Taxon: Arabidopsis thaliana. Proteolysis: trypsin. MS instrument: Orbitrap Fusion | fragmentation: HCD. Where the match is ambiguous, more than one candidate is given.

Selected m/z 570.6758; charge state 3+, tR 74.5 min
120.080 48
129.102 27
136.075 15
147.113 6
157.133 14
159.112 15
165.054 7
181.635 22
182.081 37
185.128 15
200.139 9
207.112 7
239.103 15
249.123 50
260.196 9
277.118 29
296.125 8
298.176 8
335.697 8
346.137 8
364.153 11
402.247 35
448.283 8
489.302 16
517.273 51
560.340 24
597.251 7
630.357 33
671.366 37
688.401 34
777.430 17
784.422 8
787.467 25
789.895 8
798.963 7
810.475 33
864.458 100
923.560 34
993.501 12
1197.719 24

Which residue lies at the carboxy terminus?
Lysine, written K.

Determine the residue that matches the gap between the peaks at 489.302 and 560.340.
Gap: 71.038 | Match: alanine (A) | Residue mass: 71.037

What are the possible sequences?
LAEAKPSLLVQATQLK (confidence 0.99)

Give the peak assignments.
129.102 (y1-H2O); 147.113 (y1); 157.133 (a2); 185.128 (b2); 260.196 (y2); 298.176 (internal PSL); 335.697 (y6-H2O^2+); 489.302 (y4); 560.340 (y5); 671.366 (y6-NH3); 688.401 (y6); 787.467 (y7); 798.963 (y15^2+); 810.475 (b8); 923.560 (b9); 1197.719 (y11)

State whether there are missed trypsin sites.
Zero.

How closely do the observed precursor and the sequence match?
Since the calculated m/z is 570.6769, the error works out to -1.8 ppm.

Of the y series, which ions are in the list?
y1, y2, y4, y5, y6, y7, y11 and y15.

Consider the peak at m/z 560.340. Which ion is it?
m/z 560.340 represents y5, namely the last 5 residues (ATQLK), charge 1+.